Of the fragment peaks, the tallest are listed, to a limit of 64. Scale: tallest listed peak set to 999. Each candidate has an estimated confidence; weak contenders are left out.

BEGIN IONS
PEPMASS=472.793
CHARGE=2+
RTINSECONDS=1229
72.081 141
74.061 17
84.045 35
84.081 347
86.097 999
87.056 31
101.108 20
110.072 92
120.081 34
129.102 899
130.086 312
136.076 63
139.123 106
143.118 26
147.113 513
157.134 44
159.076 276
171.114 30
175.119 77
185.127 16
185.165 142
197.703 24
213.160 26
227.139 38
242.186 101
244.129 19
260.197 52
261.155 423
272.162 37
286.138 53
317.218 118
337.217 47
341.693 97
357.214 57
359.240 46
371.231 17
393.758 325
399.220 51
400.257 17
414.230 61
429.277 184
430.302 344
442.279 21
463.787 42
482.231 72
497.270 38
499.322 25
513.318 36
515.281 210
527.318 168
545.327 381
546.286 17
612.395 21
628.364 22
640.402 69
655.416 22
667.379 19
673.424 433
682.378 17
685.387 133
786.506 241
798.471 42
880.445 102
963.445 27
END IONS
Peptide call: SALKDIGIK, very high
Matched intensity: 77%; Cleavages seen: 8 of 8; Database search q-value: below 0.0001; Protein's organism: Sordaria macrospora; Order not shown by the fragments: none
Peak annotations: y(1)+ at 147.113; y(2)+ at 260.197; y(3)+ at 317.218; y(4)+ at 430.302; y(5)+ at 545.327; y(6)+ at 673.424; y(6)++ at 337.217; y(7)+ at 786.506; y(7)++ at 393.758; y(8)++ at 429.277; b(2)+ at 159.076; b(3)+ at 272.162; b(4)+ at 400.257; b(5)+ at 515.281; b(6)+ at 628.364; b(7)+ at 685.387; b(8)+ at 798.471; y(1)-H2O+ at 129.102; y(1)-NH3+ at 130.086; y(2)-H2O+ at 242.186; y(5)-H2O+ at 527.318; y(6)-H2O+ at 655.416; b(5)-H2O+ at 497.270; b(7)-H2O+ at 667.379; p-H2O++ at 463.787; int IG-CO at 143.118; int AL-CO at 157.134; int IG at 171.114; int AL at 185.127; int KD at 244.129; int DIG at 286.138; int LKD at 357.214; imm(K-NH3) at 84.081; imm(L/I) at 86.097; imm(K) at 101.108

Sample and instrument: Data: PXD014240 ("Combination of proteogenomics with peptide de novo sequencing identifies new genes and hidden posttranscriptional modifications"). Source organism: Sordaria macrospora. Recorded for this sample: strain: R19027 (wild type); genotype: wild type; genome: PRJNA391581; material: mycelium; time: 7 days; medium: BMM liquid medium; method: trypsin digestion, pH 8. enzyme=trypsin.